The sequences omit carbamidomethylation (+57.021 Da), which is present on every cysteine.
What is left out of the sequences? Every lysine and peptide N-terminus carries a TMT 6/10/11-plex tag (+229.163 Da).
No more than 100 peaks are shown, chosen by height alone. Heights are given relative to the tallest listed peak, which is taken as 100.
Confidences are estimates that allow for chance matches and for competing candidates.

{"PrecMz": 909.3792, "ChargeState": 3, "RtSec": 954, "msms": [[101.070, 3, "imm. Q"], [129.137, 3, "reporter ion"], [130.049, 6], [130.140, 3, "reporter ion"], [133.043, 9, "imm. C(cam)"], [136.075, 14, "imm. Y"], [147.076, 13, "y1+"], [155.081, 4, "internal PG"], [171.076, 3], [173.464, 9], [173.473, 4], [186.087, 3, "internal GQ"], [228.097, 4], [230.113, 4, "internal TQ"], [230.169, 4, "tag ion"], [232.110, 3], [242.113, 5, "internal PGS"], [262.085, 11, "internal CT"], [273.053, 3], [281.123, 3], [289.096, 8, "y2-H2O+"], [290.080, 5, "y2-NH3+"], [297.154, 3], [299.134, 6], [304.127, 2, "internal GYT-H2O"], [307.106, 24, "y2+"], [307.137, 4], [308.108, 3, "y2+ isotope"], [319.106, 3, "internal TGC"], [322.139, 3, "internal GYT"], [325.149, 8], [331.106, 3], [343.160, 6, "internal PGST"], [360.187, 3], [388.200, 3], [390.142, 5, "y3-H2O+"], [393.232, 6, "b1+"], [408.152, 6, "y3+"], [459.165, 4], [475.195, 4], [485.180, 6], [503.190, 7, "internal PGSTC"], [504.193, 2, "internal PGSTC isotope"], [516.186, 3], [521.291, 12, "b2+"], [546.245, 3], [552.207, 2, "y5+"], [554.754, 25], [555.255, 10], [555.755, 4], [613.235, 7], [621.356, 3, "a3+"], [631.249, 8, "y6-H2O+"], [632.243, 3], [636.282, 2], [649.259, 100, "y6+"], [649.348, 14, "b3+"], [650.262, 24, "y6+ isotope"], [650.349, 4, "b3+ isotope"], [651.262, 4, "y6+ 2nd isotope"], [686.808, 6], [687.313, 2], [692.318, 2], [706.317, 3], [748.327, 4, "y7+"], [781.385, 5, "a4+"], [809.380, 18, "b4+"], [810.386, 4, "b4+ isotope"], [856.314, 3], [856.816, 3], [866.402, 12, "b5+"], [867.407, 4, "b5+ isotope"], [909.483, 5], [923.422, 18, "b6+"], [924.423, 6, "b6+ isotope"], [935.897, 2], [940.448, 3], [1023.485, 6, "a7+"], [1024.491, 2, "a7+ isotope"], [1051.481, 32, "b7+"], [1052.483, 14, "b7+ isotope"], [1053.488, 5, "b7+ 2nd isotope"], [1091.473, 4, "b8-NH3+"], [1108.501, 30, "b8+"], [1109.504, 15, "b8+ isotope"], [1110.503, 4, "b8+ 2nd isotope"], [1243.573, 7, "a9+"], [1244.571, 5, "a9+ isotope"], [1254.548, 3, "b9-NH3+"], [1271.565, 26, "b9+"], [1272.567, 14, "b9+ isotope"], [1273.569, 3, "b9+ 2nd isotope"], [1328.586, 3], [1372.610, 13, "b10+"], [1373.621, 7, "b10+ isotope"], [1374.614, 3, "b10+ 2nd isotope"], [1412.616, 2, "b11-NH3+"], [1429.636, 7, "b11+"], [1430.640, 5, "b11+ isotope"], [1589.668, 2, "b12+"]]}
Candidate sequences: {"YQQCGGQGYTGCTQCVPGSTCQ": "99%"}
Formula: C106[13C]4H169N32[15N]O40S4
Monoisotopic mass: 2725.1192 Da
Precursor mass error: -1.3 ppm
Share of listed intensity explained: 79%
Backbone bonds with an ion: 18 of 21
Protein: lytic cellulose monooxygenase (C4-dehydrogenating) (CTHT_0022130, G0S408)
Position in protein: 290-311
Organism: Chaetomium thermophilum
Cleavage: one end was not made by the enzyme
Order not shown by the fragments: T13-C15, G18-S19

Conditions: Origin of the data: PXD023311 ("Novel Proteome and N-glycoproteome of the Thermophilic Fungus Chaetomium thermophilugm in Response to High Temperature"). The sample was prepared from Thermochaetoides thermophila. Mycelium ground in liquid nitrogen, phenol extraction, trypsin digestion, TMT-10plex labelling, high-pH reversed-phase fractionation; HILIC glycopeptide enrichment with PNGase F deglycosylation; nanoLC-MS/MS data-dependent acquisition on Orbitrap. Proteolytic enzyme: trypsin. Mass spectrometer: Q Exactive Plus. Fragmentation method: HCD.